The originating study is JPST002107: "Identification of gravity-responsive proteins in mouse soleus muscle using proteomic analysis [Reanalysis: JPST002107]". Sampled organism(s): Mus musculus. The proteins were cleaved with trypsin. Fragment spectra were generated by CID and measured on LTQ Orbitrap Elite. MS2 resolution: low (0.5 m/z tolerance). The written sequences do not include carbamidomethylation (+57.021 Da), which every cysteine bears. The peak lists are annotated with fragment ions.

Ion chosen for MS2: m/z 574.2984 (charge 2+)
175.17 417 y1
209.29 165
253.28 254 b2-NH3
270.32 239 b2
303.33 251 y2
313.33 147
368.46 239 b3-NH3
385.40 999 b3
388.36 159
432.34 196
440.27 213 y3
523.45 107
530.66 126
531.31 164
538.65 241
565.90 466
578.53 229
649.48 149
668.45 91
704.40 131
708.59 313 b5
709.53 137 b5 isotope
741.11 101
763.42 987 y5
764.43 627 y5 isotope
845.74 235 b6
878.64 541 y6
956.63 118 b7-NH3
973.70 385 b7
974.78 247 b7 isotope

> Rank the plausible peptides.
1. LRDWHHQR (0.99)

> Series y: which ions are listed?
y1, y2, y3, y5 and y6.